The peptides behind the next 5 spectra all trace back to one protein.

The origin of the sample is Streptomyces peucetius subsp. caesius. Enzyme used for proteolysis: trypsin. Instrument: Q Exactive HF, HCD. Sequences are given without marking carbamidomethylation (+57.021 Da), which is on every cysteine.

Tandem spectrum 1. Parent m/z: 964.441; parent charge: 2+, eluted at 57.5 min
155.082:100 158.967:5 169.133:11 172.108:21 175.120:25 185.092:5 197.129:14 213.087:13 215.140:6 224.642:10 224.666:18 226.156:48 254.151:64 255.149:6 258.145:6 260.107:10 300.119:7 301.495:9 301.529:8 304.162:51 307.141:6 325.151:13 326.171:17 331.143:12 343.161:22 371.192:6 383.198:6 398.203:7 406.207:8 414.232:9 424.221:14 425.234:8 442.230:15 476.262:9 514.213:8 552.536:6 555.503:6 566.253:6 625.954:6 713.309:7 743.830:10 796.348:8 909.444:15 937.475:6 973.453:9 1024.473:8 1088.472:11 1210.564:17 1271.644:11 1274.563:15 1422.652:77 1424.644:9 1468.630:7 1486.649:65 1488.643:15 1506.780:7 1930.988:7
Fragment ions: [(175.120, "y1"), (304.162, "y2"), (566.253, "y4"), (973.453, "y7"), (1088.472, "y8"), (1274.563, "y10"), (1486.649, "y12"), (743.830, "y12^2"), (343.161, "b4"), (442.230, "b5"), (909.444, "y7-CH4SO"), (1024.473, "y8-CH4SO"), (1422.652, "y12-CH4SO"), (1468.630, "y12-H2O"), (325.151, "b4-H2O"), (424.221, "b5-H2O"), (258.145, "a3"), (414.232, "a5"), (254.151, "PGV internal"), (300.119, "PDS internal"), (514.213, "PDSVD internal")]
Putative peptide: TSPGVPDSVDIM[Oxidation]FFDER
Estimated probability: 0.99

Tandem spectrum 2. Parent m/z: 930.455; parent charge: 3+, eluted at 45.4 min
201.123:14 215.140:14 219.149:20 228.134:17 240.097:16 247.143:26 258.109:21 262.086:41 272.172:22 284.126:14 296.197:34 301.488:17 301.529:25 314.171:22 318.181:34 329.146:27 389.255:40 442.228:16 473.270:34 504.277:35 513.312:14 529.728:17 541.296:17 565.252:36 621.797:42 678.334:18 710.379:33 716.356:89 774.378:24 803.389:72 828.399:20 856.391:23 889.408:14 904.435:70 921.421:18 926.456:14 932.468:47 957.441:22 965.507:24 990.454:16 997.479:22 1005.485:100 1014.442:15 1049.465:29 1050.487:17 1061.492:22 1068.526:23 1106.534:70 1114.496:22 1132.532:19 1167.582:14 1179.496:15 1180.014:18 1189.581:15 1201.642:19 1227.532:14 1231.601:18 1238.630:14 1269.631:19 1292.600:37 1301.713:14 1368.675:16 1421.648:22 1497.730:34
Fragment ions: [(504.277, "y4"), (716.356, "y6"), (803.389, "y7"), (904.435, "y8"), (1005.485, "y9"), (1106.534, "y10"), (1292.600, "y11"), (1421.648, "y12"), (314.171, "b3"), (442.228, "b4"), (541.296, "b5"), (1269.631, "b12"), (1368.675, "b13"), (1497.730, "b14"), (329.146, "AEQ internal")]
Putative peptide: IAEQVAAYHGTQVEWTTTSPDDLTR
Estimated probability: 0.99

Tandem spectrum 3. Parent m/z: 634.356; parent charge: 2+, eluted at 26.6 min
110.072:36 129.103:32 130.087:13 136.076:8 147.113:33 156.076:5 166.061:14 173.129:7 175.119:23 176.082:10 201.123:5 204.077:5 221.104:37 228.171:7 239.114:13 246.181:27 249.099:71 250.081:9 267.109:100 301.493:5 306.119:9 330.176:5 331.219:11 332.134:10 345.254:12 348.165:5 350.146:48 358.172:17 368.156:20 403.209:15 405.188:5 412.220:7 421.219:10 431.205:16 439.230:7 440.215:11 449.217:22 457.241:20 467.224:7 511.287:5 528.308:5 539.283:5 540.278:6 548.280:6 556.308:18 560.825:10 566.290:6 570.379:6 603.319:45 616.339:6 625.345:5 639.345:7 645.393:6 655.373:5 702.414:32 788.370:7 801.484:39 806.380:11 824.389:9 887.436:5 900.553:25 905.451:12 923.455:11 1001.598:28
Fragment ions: [(147.113, "y1"), (246.181, "y2"), (645.393, "y6"), (702.414, "y7"), (801.484, "y8"), (900.553, "y9"), (1001.598, "y10"), (267.109, "b2"), (368.156, "b3"), (467.224, "b4"), (566.290, "b5"), (824.389, "b8"), (923.455, "b9"), (129.103, "y1-H2O"), (130.087, "y1-NH3"), (228.171, "y2-H2O"), (560.825, "y11-H2O^2"), (249.099, "b2-H2O"), (350.146, "b3-H2O"), (449.217, "b4-H2O"), (548.280, "b5-H2O"), (806.380, "b8-H2O"), (905.451, "b9-H2O"), (239.114, "a2"), (439.230, "a4"), (625.345, "prec-H2O^2"), (173.129, "TV-CO internal"), (201.123, "TV internal"), (358.172, "VGSN internal"), (110.072, "immonium H")]
Putative peptide: EHTVVGSNVVVK
Estimated probability: 0.99

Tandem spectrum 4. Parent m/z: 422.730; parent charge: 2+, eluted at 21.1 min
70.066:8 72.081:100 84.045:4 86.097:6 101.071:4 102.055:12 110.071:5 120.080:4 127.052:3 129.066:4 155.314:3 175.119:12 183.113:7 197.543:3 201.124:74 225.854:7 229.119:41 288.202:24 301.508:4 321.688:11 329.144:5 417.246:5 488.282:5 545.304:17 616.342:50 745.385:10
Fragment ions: [(175.119, "y1"), (288.202, "y2"), (417.246, "y3"), (488.282, "y4"), (545.304, "y5"), (616.342, "y6"), (745.385, "y7"), (229.119, "b2"), (201.124, "a2"), (101.071, "AG-CO internal"), (129.066, "AG internal"), (329.144, "EAGA internal"), (72.081, "immonium V"), (84.045, "immonium E-H2O"), (86.097, "immonium L/I"), (102.055, "immonium E")]
Putative peptide: VEAGAEIR
Estimated probability: 0.99

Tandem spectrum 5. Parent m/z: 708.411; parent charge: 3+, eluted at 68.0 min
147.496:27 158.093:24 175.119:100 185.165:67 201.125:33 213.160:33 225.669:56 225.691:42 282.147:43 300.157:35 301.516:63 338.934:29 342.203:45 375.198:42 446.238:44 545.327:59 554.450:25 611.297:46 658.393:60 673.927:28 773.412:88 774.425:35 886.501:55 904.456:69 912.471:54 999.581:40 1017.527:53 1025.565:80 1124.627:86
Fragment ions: [(175.119, "y1"), (375.198, "y3"), (446.238, "y4"), (658.393, "y6"), (773.412, "y7"), (886.501, "y8"), (999.581, "y9"), (213.160, "b2"), (342.203, "b3"), (912.471, "b8"), (1025.565, "b9"), (1124.627, "b10"), (158.093, "y1-NH3"), (185.165, "a2")]
Putative peptide: IVEDDRALLVLLDLVAAER
Estimated probability: 0.99

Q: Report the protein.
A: Mannose-1-phosphate guanyltransferase (OGH68_05600, A0ABY6IHB4).

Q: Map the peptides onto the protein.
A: VEAGAEIR (14-21), EHTVVGSNVVVK (22-33), TSPGVPDSVDIMFFDER (213-229), IVEDDRALLVLLDLVAAER (372-390), IAEQVAAYHGTQVEWTTTSPDDLTR (404-428).

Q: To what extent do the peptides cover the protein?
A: 81 of its 569 residues (14%).